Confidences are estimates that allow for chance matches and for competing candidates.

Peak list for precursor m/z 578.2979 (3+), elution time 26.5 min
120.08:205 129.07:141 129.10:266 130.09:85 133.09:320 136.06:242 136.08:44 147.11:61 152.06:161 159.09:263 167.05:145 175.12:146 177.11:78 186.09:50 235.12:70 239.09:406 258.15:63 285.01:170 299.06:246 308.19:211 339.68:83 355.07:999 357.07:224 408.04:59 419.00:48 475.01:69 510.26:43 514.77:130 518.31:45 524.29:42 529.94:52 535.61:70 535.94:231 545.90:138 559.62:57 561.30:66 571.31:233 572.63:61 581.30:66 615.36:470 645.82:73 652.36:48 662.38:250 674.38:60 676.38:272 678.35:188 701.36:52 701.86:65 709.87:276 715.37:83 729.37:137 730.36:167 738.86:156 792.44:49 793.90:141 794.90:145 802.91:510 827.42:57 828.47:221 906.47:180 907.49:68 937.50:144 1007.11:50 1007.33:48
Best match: GAWDRLQTMLREEK
Confidence in the match: almost certain, 99%
Could also be: n/a
Monoisotopic mass: 1731.8726 Da; Error: -0.4 ppm; Backbone bonds with an ion: 8 of 13; From protein: Type I protein secretion ATP-binding protein RsaD (rsaD, A0A0H3C5F7); Residues: 302-315; Order taken from the database: G1-A2, R5-Q7, T8-M9, R11-E12
Peaks accounted for: 129.07 b2, 129.10 y1-H2O, 130.09 y1-NH3, 147.11 y1, 159.09 immonium W, 258.15 y2-H2O, 535.61 y12+++, 561.30 y4, 572.63 prec-NH3+++, 652.36 y10++, 674.38 y5, 701.36 y11-NH3++, 701.86 y11-NH3++ isotope, 709.87 y11++, 729.37 b12++, 793.90 b13++, 802.91 y12++, 827.42 b7, 906.47 y7

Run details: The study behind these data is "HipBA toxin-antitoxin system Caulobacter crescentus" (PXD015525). In terms of species, the sample is from Caulobacter vibrioides NA1000. Experimental condition: strain: NA1000; material: cells; genotype: wild type; time: exponential phase; medium: PYE; extract: SCX fraction, IMAC phosphopeptide enrichment. Protein digestion was performed with trypsin. Note that the data were acquired on Q Exactive with HCD fragmentation.